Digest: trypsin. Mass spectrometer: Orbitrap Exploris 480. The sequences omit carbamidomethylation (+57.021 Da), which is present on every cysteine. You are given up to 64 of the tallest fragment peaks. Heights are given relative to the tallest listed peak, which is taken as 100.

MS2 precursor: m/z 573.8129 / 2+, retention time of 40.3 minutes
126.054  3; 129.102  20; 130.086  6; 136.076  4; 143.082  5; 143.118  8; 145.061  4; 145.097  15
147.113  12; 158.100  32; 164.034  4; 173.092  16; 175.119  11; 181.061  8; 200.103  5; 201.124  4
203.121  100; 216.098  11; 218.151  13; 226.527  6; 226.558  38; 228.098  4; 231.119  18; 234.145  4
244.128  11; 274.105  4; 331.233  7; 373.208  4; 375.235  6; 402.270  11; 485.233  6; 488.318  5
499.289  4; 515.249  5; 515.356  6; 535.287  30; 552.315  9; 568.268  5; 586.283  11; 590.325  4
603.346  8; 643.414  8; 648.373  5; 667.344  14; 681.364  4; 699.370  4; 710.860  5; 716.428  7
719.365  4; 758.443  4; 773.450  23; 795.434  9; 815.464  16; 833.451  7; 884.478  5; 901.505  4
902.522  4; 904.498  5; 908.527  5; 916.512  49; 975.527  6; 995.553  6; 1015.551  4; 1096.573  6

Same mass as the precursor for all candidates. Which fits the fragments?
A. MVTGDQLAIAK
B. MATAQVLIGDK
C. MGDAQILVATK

Candidate A.

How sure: 99%
Interpreted peaks: 129.102 [y(1)-H2O], 130.086 [y(1)-NH3], 147.113 [y(1)], 201.124 [y(2)-NH3], 203.121 [a(2)], 218.151 [y(2)], 231.119 [b(2)], 274.105 [int TGD], 331.233 [y(3)], 402.270 [y(4)], 499.289 [y(10)-H2O++], 515.356 [y(5)], 643.414 [y(6)], 758.443 [y(7)], 815.464 [y(8)], 916.512 [y(9)]
Likely also present: SQEEM(+15.99)TSLKDYITR (3+), giving 175.119 [y(1)], 216.098 [b(2)], 552.315 [y(4)], 667.344 [y(5)], 795.434 [y(6)], 908.527 [y(7)], 995.553 [y(8)]